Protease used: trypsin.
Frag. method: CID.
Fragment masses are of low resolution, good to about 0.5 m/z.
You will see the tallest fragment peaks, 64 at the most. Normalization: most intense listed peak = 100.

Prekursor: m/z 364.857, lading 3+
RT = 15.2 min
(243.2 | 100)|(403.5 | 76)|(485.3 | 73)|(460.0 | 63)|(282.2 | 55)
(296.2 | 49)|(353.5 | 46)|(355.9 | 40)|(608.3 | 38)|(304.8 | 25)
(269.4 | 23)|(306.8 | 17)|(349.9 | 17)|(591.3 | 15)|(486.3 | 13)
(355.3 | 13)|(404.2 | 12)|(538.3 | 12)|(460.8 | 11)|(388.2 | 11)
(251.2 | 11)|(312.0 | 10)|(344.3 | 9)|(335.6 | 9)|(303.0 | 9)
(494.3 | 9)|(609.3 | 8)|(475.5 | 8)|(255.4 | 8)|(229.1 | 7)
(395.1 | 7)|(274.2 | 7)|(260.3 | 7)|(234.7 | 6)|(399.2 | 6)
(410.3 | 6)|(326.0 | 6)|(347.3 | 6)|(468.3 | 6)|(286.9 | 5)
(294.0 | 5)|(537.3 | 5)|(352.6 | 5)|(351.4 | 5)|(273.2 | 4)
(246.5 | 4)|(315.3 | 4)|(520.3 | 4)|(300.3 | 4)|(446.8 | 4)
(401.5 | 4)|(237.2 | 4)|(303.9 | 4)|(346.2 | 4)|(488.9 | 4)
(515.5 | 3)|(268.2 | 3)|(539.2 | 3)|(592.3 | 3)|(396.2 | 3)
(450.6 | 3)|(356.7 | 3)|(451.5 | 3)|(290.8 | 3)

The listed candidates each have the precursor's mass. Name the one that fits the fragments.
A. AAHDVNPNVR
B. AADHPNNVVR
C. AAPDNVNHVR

A

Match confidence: 99%
Annotated peaks: 243.2 is y4++; 274.2 is y2+; 304.8 is b6++; 344.3 is b7-H2O++; 349.9 is y6++; 353.5 is b7++; 388.2 is y3+; 395.1 is b4+; 396.2 is b4+ 13C; 460.0 is b9++; 485.3 is y4+; 486.3 is y4+ 13C; 494.3 is b5+; 608.3 is b6+; 609.3 is b6+ 13C